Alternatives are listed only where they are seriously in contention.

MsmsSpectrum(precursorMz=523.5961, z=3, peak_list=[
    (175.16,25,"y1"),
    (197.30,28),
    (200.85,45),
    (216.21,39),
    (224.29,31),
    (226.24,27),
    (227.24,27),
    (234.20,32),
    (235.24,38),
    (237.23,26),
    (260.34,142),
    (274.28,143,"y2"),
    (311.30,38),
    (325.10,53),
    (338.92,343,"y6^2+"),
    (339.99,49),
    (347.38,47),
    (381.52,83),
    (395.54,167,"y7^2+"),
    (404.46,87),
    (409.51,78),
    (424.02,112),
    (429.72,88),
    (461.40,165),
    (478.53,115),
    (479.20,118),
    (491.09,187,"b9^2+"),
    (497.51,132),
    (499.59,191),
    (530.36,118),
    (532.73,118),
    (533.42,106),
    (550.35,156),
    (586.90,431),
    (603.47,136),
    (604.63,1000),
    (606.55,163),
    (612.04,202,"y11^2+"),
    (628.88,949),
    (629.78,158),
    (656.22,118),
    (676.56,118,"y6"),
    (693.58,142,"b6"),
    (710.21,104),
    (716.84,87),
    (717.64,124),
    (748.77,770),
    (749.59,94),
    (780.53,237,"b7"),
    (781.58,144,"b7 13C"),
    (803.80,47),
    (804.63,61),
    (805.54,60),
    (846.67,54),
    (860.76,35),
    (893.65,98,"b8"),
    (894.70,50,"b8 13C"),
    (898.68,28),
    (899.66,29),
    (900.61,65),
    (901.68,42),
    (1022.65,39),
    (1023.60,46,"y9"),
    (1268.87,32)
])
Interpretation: EC(cam)GKAFSLSSDLVR, probability 0.95
Monoisotopic mass: 1567.7664 Da | Precursor error: +0.0 ppm | Explained intensity: 22% | Source protein: Zinc finger and SCAN domain-containing protein 30 (ZSCAN30, Q86W11) | Protein's organism: Homo sapiens | Order taken from the database: E1-G3, K4-A5, S10-L12

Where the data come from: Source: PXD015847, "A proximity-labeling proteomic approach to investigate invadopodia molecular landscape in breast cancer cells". The analysed material came from Homo sapiens. BioID proximity biotinylation was used to map the in-cell neighbours of the invadopodia protein Tks5 in MDA-MB-231 breast cancer cells seeded on gelatin. Biotinylated proteins captured from cells expressing full-length Tks5-BirA*, PX-domain-deleted Tks5-BirA* (short form, not localized to invadopodia) or BirA* alone were compared by label-free quantification, with biological duplicates each injected three times. Sample conditions: strain: MDA-MB-231; material: cells; extract: avidin pulldown of biotinylated proteins. Peptides were generated by digestion with trypsin. MS/MS acquired on LTQ Orbitrap Velos. Low-resolution MS/MS; allow 0.5 m/z on fragment masses.